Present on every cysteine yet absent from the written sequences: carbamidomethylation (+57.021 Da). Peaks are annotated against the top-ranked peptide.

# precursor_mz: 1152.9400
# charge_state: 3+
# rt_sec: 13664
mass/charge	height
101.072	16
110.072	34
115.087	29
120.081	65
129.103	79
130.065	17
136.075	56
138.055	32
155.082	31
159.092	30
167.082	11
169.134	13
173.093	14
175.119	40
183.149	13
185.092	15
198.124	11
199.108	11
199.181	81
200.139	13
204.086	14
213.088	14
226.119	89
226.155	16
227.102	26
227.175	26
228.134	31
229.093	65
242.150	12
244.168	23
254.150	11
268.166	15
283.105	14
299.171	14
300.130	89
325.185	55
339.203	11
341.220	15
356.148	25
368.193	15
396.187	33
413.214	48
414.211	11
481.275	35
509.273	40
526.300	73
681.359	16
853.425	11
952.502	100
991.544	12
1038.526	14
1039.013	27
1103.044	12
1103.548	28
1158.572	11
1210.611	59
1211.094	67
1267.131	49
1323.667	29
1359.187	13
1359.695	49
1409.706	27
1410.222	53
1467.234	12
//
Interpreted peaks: 101.072 is immonium Q, 120.081 is immonium F, 175.119 is y1, 199.181 is a2, 227.175 is b2, 299.171 is internal NAI, 300.130 is internal NNA, 341.220 is b3, 413.214 is internal INNA, 509.273 is b5-NH3, 526.300 is b5, 853.425 is y15++, 952.502 is y17++, 991.544 is y8, 1038.526 is y19++, 1103.044 is y20++, 1103.548 is y9-NH3, 1158.572 is y21-NH3++, 1210.611 is y22++, 1267.131 is y23++, 1323.667 is y24++, 1359.187 is y25++, 1409.706 is y26++
Sequence: LINNAITALLSQEGDVVASNAELESQFQAVRR [probable, 90%]
Modifications: none; Chemical formula: C148H246N44O51; Error: -0.8 ppm; Intensity explained: 43%; Cleavages seen: 14 of 31; Protein match: DnaJ homolog subfamily C member 13 (DNAJC13, O75165); Taxon: Homo sapiens; Residues whose order the peaks leave open: N4-A5, S11-Q12, G14-D15, A18-E24, S25-R31

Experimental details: The sample originates from Homo sapiens. Sample conditions: material: fibroblast cells; treatment: interleukin 1-beta; extract: nuclear protein fraction; method: data-dependent LC-MS/MS, Q Exactive, label-free. The peptides come from proteins digested with trypsin. Ion dissociation was performed by HCD.